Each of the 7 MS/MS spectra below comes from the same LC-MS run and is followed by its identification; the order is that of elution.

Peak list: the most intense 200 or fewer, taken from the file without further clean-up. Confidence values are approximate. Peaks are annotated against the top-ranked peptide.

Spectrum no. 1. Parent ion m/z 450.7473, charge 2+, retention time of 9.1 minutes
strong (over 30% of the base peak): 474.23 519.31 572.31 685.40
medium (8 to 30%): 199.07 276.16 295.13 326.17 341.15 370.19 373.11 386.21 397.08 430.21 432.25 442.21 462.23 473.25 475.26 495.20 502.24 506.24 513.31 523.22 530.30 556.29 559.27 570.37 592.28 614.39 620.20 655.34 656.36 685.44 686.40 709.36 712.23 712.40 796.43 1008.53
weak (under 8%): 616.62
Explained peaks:
386.21 → y4
473.25 → y5
685.40 → y7
572.31 → b6
796.43 → y8-NH3
199.07 → b2-NH3
709.36 → b8-NH3
686.40 → y7 isotope
Likeliest peptide: SQIVSGGPR
Confidence: high, 98%
Error: -2.7 ppm | Matched intensity: 34% | Backbone bonds with an ion: 4 of 8 | Order taken from the database: S1-Q2, I3-V4, G7-R9

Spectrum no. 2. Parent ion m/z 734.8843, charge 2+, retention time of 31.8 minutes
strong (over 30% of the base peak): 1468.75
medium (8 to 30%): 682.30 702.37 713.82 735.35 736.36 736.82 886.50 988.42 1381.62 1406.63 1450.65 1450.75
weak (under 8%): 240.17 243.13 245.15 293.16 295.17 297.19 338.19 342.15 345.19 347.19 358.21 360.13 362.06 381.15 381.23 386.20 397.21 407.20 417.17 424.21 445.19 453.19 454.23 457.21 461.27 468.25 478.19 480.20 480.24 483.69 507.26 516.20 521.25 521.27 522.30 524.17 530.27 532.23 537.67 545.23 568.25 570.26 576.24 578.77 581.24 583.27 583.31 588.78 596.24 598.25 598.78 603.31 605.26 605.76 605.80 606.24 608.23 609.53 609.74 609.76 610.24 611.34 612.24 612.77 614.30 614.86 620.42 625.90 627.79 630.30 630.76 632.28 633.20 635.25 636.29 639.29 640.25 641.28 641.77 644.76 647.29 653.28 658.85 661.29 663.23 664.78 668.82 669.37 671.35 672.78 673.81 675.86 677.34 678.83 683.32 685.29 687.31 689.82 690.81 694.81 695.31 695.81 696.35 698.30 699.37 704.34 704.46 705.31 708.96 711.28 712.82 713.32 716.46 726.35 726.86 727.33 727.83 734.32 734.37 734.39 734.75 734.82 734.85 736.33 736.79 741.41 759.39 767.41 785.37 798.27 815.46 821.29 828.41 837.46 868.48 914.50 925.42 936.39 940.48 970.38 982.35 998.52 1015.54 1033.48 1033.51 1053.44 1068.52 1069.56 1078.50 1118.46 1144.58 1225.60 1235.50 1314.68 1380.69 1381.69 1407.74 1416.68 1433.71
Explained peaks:
358.21 → y3
702.37 → y6
815.46 → y7
886.50 → y8
1015.54 → y9
1144.58 → y10
1314.68 → y12
454.23 → b5
583.27 → b6
767.41 → b8
583.31 → y5-H2O
868.48 → y8-H2O
998.52 → y9-NH3
636.29 → b7-H2O
Likeliest peptide: GPGLEEALTDKPNK
Confidence: fairly high, 90%
Error: -2.0 ppm | Matched intensity: 10% | Backbone bonds with an ion: 7 of 13 | Order taken from the database: G1-P2, G3-L4, T9-K11, P12-K14

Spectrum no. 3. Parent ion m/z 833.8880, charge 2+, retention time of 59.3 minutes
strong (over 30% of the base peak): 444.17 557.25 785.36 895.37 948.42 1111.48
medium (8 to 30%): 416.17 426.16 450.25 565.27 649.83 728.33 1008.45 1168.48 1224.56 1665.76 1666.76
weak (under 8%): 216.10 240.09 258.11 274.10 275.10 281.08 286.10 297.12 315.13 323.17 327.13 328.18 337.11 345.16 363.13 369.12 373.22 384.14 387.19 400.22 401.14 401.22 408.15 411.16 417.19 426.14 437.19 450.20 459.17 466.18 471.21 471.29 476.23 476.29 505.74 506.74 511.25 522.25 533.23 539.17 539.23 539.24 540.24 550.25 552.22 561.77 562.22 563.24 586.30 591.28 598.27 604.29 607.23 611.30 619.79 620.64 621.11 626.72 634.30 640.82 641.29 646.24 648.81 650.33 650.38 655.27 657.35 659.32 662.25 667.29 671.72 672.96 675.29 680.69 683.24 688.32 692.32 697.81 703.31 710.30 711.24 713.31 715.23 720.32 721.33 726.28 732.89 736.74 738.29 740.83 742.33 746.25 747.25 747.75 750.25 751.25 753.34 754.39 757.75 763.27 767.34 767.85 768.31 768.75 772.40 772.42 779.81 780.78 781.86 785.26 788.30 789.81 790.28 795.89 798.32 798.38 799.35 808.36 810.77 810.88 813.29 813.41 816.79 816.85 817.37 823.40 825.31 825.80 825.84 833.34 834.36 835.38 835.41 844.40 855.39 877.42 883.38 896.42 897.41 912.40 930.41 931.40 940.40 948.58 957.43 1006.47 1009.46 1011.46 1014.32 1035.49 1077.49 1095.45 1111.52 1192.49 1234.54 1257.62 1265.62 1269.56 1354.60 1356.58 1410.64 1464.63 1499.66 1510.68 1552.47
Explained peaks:
539.24 → y4
798.32 → y7
895.37 → y8
1008.45 → y9
1168.48 → y10
1354.60 → y12
798.38 → y14++
400.22 → b4
659.32 → b6
772.40 → b7
1464.63 → y13-H2O
754.39 → b7-H2O
1111.52 → b11-NH3
1666.76 → p
1009.46 → y9 isotope
Likeliest peptide: ALQSVC[+57.0215]LPGSDGFC[+57.0215]R
Confidence: fairly high, 90%
Error: +0.7 ppm | Matched intensity: 14% | Backbone bonds with an ion: 8 of 14 | Order taken from the database: L2-Q3, G9-D11, G12-R15

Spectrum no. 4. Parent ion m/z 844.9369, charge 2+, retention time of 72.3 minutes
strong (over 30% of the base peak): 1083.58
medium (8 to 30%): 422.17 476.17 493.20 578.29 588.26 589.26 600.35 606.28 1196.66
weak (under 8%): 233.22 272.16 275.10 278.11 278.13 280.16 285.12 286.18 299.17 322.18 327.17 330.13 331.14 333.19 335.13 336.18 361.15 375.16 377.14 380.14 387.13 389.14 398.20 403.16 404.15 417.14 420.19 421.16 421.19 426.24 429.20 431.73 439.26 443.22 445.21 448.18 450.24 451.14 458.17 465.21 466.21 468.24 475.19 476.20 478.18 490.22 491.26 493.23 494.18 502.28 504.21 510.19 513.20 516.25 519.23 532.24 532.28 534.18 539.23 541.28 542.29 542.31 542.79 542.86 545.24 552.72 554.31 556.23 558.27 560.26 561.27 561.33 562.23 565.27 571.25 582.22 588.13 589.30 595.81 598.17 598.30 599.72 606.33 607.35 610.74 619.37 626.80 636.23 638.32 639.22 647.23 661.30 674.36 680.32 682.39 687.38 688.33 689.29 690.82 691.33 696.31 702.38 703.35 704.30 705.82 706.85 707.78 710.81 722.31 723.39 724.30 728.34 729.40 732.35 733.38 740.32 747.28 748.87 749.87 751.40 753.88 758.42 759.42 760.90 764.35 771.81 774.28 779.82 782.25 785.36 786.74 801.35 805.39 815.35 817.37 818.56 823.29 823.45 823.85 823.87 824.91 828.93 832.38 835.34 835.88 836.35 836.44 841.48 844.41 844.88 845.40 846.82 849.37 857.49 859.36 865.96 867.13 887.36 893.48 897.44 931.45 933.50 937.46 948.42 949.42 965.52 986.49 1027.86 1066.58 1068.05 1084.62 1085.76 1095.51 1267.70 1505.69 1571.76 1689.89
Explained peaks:
333.19 → y2
600.35 → y5
687.38 → y6
758.42 → y7
857.49 → y8
1083.58 → y10
542.29 → y10++
1196.66 → y11
1267.70 → y12
422.17 → b4
493.20 → b5
606.28 → b6
832.38 → b8
931.45 → b9
404.15 → b4-H2O
475.19 → b5-H2O
476.17 → b5-NH3
815.35 → b8-NH3
465.21 → a5
578.29 → a6
278.11 → int NY
335.13 → int GNY
439.26 → int IPEV
476.20 → b5-H2O isotope
542.79 → y10++ isotope
Likeliest peptide: SGNYAIPEVASPGIWK
Confidence: high, 99%
Error: +1.3 ppm | Matched intensity: 51% | Backbone bonds with an ion: 8 of 15 | Protein: Complement C3-H2 (Q9YIA8) | Residues: 190-205 | Order taken from the database: S1-Y4, P7-E8, P12-I14, W15-K16

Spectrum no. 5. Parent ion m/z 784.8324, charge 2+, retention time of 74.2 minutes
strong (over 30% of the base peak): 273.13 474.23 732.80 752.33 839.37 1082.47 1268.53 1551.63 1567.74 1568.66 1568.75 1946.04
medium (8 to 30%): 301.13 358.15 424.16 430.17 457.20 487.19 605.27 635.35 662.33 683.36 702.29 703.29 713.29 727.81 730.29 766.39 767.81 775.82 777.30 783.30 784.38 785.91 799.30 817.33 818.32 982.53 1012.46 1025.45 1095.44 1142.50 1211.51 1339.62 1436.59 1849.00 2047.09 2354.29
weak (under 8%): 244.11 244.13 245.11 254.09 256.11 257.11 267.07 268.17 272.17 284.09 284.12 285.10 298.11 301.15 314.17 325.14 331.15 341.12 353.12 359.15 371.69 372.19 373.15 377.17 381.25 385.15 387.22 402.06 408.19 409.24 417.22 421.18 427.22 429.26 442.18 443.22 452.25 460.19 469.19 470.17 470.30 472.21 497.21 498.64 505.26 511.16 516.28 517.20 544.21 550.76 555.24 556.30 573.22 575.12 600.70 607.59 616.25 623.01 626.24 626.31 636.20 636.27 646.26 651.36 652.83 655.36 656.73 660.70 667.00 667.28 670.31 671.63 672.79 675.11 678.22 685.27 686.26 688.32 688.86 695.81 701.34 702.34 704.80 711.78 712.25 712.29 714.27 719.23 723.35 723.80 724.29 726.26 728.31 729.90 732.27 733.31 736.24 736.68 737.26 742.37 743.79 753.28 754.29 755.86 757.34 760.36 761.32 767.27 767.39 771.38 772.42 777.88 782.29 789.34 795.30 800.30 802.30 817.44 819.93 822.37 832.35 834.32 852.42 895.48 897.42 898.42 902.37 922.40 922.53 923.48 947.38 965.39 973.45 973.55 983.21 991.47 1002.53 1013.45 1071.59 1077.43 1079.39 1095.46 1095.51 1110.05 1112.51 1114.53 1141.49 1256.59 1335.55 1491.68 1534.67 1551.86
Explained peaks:
377.17 → y3
474.23 → y4
605.27 → y5
752.33 → y6
839.37 → y7
1025.45 → y8
1082.47 → y9
1211.51 → y10
1268.53 → y11
727.81 → y12++
301.13 → b2
358.15 → b3
487.19 → b4
544.21 → b5
730.29 → b6
817.33 → b7
1095.44 → b9
457.20 → y4-NH3
1436.59 → y12-H2O
341.12 → b3-NH3
469.19 → b4-H2O
470.17 → b4-NH3
712.29 → b6-H2O
799.30 → b7-H2O
947.38 → b8-NH3
1077.43 → b9-H2O
273.13 → a2
702.29 → a6
775.82 → p-H2O++
1568.66 → p
244.11 → int WG
373.15 → int WGE
421.18 → int WSF
430.17 → int WGEG
703.29 → a6 isotope
728.31 → y12++ isotope
800.30 → b7-H2O isotope
Likeliest peptide: NWGEGWSFMPSDR
Confidence: high, 99%
Error: -0.7 ppm | Matched intensity: 44% | Backbone bonds with an ion: 10 of 12 | Order taken from the database: S11-R13

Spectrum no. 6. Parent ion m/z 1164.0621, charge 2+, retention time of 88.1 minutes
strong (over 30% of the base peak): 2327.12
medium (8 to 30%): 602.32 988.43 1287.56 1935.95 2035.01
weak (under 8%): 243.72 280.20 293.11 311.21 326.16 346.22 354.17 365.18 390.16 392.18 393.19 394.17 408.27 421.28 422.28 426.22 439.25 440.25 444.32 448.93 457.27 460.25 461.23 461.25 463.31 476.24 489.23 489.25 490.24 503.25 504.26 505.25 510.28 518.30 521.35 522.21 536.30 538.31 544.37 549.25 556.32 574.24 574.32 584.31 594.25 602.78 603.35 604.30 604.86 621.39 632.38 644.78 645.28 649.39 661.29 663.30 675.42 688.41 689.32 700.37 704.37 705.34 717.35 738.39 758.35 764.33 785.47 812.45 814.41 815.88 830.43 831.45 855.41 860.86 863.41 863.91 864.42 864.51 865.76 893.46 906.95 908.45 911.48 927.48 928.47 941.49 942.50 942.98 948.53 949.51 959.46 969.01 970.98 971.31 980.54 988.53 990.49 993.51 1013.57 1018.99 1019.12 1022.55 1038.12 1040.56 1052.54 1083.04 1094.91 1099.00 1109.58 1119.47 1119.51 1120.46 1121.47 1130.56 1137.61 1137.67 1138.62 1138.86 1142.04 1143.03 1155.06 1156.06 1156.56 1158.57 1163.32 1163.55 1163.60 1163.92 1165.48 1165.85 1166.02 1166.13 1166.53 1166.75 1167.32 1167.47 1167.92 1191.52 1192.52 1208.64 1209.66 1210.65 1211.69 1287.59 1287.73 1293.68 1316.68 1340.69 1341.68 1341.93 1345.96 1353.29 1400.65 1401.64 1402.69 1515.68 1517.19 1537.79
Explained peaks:
661.29 → y5
988.43 → y8
1119.47 → y9
1287.56 → y11
1400.65 → y12
1515.68 → y13
863.41 → y15++
1935.95 → y17
2035.01 → y18
293.11 → b2
392.18 → b3
489.23 → b4
602.32 → b5
812.45 → b7
927.48 → b8
1040.56 → b9
1137.61 → b10
1208.64 → b11
959.46 → y17-H2O++
584.31 → b5-H2O
1022.55 → b9-H2O
574.32 → a5
1155.06 → p-H2O++
2327.12 → p
421.28 → int PIPL
439.25 → int EVPI
536.30 → int PIPLD
649.39 → int PIPLDL
422.28 → int PIPL isotope
863.91 → y15++ isotope
1138.62 → b10 isotope
Likeliest peptide: YEVPIPLDLPAMPETEENNR
Confidence: fairly high, 90%
Error: -2.3 ppm | Matched intensity: 78% | Backbone bonds with an ion: 11 of 19 | Order taken from the database: Y1-E2, P6-L7, P13-T15, E16-R20

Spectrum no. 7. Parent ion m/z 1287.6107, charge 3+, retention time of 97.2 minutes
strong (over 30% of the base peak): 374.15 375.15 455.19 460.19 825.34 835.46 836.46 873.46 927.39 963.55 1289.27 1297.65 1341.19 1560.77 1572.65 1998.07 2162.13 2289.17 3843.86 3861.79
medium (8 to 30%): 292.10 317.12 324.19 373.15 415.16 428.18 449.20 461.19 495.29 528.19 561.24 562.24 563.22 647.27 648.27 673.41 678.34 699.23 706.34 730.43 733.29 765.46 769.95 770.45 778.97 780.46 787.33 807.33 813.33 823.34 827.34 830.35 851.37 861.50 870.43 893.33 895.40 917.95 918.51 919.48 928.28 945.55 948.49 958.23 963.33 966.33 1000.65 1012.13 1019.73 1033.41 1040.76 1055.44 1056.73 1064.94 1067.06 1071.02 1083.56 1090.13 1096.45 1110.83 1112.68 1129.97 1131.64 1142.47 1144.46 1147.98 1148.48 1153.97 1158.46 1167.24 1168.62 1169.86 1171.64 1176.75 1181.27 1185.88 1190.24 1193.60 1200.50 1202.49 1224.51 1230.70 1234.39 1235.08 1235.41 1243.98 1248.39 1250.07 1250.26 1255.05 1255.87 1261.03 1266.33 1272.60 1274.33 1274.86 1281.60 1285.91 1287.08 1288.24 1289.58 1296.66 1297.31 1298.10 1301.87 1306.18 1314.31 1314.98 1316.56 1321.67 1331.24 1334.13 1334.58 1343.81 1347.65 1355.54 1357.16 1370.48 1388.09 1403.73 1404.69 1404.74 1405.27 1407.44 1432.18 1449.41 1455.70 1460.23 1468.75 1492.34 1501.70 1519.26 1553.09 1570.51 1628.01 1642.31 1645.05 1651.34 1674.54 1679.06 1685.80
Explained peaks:
373.15 → y3
460.19 → y4
561.24 → y5
825.34 → y7
1055.44 → y9
1202.49 → y10
1572.65 → y14
324.19 → b3
835.46 → b8
963.55 → b9
1131.64 → b11
1230.70 → b12
1343.81 → b13
778.97 → b15++
1998.07 → b18
2289.17 → b20
1403.73 → b25++
807.33 → y7-H2O
945.55 → b9-H2O
769.95 → b15-H2O++
770.45 → b15-NH3++
1321.67 → b24-NH3++
1560.77 → b28-NH3++
1642.31 → b29-NH3++
1281.60 → p-H2O+++
428.18 → int QPSD
449.20 → int AFET
455.19 → int YYQ
495.29 → int PAVIN
647.27 → int PSDAFE
461.19 → y4 isotope
836.46 → b8 isotope
Likeliest peptide: [-17.0265]-QVLAVNNLKPAVINVYDYYQPSDAFETTYTSPC[+57.0215]P
Confidence: fairly high, 90%
Error: -4.9 ppm | Matched intensity: 28% | Backbone bonds with an ion: 15 of 33 | Order taken from the database: Q1-L3, A4-L8, P10-A11, N14-V15, Y16-Y18, Y19-Q20, P21-A24, E26-T27, T28-Y29, P32-P34

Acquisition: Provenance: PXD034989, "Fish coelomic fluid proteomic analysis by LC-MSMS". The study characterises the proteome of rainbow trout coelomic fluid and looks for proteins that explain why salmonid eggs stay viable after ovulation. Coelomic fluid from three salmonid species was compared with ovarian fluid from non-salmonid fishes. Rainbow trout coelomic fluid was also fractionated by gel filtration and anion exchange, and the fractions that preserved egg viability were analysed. The protease here was trypsin. These spectra were measured on timsTOF Pro.